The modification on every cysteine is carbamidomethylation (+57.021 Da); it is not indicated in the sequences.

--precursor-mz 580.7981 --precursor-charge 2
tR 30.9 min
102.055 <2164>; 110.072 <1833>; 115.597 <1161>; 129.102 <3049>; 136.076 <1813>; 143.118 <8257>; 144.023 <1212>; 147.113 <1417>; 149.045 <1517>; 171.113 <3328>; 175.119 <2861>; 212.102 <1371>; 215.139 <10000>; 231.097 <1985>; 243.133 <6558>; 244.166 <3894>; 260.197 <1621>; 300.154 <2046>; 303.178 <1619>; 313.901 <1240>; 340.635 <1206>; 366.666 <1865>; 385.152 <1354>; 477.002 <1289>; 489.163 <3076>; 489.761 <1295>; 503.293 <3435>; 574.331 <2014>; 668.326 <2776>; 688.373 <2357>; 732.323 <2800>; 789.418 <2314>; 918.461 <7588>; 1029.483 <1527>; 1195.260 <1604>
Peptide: LEETNASIQR
Assignment confidence: 0.99
Chemical formula: C47H81N15O19 | Error: -1.4 ppm | Matched intensity: 45% | Bonds covered: 7 of 9 | Organism: Mus musculus
Ions assigned: 102.055 is immonium E, 175.119 is y1, 215.139 is a2, 231.097 is internal ET, 243.133 is b2, 303.178 is y2, 503.293 is y4, 574.331 is y5, 688.373 is y6, 789.418 is y7, 918.461 is y8

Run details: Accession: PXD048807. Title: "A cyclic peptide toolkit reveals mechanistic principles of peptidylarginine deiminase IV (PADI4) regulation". This one is from Mus musculus. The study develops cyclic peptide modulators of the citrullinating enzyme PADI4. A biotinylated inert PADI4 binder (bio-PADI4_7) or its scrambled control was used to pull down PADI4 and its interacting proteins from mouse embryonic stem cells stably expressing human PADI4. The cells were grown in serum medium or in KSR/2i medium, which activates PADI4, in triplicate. The sample: strain: E14 mouse embryonic stem cells; material: cell lysate; genotype: stable expression of human PADI4; extract: cyclic peptide pull-down. Protein digestion was performed with trypsin. Instrument: Q Exactive, HCD.